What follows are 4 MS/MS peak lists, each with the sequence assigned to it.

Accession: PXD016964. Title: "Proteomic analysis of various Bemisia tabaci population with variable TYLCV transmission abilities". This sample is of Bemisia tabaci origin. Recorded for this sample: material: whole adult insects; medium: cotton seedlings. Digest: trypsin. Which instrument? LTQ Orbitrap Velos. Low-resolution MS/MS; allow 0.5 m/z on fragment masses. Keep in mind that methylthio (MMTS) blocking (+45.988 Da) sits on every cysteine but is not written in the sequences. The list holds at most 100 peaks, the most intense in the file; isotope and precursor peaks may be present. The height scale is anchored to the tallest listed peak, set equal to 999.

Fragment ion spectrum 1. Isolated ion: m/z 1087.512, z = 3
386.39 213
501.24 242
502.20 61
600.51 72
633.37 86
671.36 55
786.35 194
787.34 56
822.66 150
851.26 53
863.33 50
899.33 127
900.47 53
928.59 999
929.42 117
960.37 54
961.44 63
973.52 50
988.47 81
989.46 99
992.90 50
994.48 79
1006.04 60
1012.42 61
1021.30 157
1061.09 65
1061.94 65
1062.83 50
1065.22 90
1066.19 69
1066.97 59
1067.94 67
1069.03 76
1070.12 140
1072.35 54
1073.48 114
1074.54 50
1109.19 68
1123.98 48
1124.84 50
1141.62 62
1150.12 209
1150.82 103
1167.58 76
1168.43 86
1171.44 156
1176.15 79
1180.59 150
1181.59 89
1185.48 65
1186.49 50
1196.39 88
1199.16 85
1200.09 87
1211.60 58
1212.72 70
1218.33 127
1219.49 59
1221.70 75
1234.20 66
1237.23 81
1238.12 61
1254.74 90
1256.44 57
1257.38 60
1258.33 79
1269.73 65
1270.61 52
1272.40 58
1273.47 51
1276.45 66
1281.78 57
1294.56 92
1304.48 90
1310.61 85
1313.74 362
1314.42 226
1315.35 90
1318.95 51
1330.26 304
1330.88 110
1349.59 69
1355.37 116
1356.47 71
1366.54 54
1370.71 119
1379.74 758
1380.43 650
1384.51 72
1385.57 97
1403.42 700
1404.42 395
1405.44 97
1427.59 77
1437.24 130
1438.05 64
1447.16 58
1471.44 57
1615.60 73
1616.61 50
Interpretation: ALGYDLPMVEEGQPDPEFEEILDAVDPNR at M+2
Confidence: confident, 99%
Close rivals: none close
Theoretical neutral mass: 3257.5074 Da | Bond coverage: 14 of 28 | Source protein: EF-hand domain-containing protein (BEMITA_LOCUS213, A0AAI8UUF8) | Residues: 640-668
Labelled peaks: 386.39 y3, 501.24 y4, 671.36 y6, 786.35 y7, 899.33 y8, 1141.62 y10, 822.66 y14^2, 928.59 y16^2, 1021.30 y18^2, 1150.12 y20^2, 1313.74 y23^2, 1427.59 y25^2, 633.37 b6, 960.37 b9, 1218.33 b11, 1403.42 b13, 1615.60 b15, 1123.98 b20^2, 1180.59 b21^2, 1237.23 b22^2, 1294.56 b23^2, 1330.26 b24^2, 1379.74 b25^2, 1437.24 b26^2, 994.48 y9-H2O, 1385.57 b13-H2O, 1171.44 b21-H2O^2, 787.34 y7+i, 900.47 y8+i, 1219.49 b11+i, 1404.42 b13+i, 1616.61 b15+i

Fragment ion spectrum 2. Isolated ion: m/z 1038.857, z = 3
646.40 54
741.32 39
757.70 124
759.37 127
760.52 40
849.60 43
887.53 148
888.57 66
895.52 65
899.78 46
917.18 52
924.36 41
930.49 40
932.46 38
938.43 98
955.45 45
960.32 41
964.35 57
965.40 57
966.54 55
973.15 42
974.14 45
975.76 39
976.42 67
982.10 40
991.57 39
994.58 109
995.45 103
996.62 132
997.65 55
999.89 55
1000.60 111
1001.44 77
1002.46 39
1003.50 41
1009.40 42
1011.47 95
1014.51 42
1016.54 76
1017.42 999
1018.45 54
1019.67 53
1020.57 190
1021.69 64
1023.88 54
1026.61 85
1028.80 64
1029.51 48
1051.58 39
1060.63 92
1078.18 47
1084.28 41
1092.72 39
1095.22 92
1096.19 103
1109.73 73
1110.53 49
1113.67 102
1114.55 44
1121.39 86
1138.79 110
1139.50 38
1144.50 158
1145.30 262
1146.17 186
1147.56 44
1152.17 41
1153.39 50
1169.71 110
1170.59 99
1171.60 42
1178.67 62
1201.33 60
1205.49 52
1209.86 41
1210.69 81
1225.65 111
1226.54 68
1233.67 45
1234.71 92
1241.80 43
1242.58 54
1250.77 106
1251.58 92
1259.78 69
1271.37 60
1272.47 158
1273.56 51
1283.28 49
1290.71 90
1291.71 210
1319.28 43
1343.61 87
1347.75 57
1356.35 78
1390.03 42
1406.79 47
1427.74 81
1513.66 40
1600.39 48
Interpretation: MGLTEYEAVKEM(ox)SDGITELIKIEQELK at M+1
Confidence: confident, 99%
Close rivals: none close
Theoretical neutral mass: 3112.5560 Da | Bond coverage: 12 of 26
Labelled peaks: 646.40 y5, 759.37 y6, 887.53 y7, 1000.60 y8, 1113.67 y9, 757.70 y13^2, 996.62 y17^2, 1060.63 y18^2, 1291.71 y22^2, 1406.79 y24^2, 938.43 y24^3, 895.52 b8, 994.58 b9, 1234.71 b22^2, 1427.74 b25^2, 976.42 b9-H2O, 1225.65 b22-H2O^2 or y10-NH3, 760.52 y6+i, 888.57 y7+i, 1001.44 y8+i, 1114.55 y9+i

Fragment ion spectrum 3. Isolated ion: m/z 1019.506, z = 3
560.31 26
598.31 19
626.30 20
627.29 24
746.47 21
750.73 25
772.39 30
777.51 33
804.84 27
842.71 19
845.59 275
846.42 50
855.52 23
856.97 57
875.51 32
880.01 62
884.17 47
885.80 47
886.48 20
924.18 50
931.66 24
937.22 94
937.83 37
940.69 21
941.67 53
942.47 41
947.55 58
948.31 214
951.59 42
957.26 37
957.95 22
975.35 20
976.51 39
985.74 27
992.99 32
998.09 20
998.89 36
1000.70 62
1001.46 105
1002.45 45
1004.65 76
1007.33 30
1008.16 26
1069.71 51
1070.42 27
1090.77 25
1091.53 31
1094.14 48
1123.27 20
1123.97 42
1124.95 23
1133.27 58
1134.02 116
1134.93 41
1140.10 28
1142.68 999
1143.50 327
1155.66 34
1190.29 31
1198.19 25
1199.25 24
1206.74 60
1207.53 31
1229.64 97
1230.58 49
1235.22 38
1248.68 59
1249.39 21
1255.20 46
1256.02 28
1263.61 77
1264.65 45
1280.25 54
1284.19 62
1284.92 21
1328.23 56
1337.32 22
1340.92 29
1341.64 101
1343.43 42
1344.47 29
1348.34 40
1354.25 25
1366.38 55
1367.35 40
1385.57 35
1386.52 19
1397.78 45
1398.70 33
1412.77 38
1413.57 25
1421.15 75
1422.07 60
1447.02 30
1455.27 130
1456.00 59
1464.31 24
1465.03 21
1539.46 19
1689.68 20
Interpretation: TIADENKPGESFGPIRPNAGEESVANLDK at M+1
Confidence: confident, 99%
Close rivals: none close
Theoretical neutral mass: 3054.4894 Da | Bond coverage: 6 of 28
Labelled peaks: 560.31 y5, 746.47 y7, 1001.46 y19^2, 772.39 b7, 1341.64 b26^2, 1455.27 b28^2, 1229.64 y12-NH3, 1134.02 y22-NH3^2 or y22-H2O^2, 1142.68 y22^2 or b11, 1230.58 y12-NH3+i

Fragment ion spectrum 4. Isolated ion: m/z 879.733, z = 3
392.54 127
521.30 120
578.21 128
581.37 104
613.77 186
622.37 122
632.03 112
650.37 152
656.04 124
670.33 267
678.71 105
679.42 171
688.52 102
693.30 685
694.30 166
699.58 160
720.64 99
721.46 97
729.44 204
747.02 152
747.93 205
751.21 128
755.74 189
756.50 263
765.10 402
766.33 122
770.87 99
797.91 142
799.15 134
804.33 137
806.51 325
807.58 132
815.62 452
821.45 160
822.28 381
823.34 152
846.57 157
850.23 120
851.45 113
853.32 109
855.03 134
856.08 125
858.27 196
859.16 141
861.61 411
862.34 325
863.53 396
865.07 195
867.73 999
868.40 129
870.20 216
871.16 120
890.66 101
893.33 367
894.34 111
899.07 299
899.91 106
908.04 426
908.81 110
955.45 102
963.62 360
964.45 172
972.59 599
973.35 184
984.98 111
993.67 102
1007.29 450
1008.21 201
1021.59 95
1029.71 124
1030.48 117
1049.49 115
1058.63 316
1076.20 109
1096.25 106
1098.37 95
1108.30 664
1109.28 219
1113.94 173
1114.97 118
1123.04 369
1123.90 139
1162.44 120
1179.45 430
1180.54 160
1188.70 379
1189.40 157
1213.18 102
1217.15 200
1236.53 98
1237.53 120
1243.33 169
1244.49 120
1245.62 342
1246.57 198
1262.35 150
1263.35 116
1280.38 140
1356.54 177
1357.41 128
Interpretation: GHLDNISNNMFLTATNAEN(deam)GEMNK at M+1
Confidence: fairly confident, 90%
Close rivals: none close
Theoretical neutral mass: 2635.1643 Da | Bond coverage: 14 of 23
Labelled peaks: 521.30 y4, 578.21 y5, 693.30 y6, 822.28 y7, 893.33 y8, 1007.29 y9, 1108.30 y10, 1179.45 y11, 770.87 y14^2, 650.37 b6, 1356.54 b12, 678.71 b12^2, 729.44 b13^2, 765.10 b14^2, 815.62 b15^2, 908.04 b17^2, 972.59 b18^2, 1058.63 b20^2, 1123.04 b21^2, 1188.70 b22^2, 1245.62 b23^2, 804.33 y7-H2O, 1162.44 y11-NH3, 806.51 b15-H2O^2, 863.53 b16-H2O^2, 963.62 b18-H2O^2, 622.37 b11^2 or a6, 694.30 y6+i, 823.34 y7+i, 894.34 y8+i, 1008.21 y9+i, 1109.28 y10+i, 1180.54 y11+i, 1357.41 b12+i